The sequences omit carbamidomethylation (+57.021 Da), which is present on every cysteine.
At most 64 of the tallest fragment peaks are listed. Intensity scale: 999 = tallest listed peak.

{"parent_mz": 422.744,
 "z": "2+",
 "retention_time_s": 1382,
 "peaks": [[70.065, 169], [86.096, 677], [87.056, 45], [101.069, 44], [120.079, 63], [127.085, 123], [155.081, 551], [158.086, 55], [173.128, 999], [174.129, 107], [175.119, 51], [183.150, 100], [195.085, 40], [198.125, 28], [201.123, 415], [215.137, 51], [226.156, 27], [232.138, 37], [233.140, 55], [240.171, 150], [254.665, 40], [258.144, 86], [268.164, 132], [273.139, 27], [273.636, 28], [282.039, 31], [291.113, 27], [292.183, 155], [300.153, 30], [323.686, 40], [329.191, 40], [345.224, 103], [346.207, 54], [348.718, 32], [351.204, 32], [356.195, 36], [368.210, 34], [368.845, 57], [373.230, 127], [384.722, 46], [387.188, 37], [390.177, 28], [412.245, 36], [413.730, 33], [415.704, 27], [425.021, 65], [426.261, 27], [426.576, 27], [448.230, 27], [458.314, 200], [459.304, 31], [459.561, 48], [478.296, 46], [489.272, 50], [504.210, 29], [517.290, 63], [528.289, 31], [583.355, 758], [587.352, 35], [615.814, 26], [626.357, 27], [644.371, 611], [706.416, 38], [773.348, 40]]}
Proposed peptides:
* SLGELIGR (confidence 99%)
Monoisotopic mass: 843.4814 Da
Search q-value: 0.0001
Taxon: Pseudomonas taiwanensis
Neutral mass: 843.473 Da
Order taken from the database: S1-L2
Fragment matches: 175.119 [y(1) +R]; 232.138 [y(2) +G]; 345.224 [y(3) +I]; 458.314 [y(4) +L]; 587.352 [y(5) +E]; 644.371 [y(6) +G]; 201.123 [b(2) +SL]; 258.144 [b(3) +G]; 387.188 [b(4) +E]; 626.357 [y(6)-H2O]; 173.128 [a(2)]; 300.153 [internal LGE]; 86.096 [L/I immonium]

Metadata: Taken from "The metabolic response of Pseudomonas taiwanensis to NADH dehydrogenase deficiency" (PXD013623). Species: Pseudomonas taiwanensis. Sample details: strain: VLB120; material: cells. Proteolysis was carried out with trypsin. Mass spectrometer used: 6550 iFunnel Q-TOF LC/MS.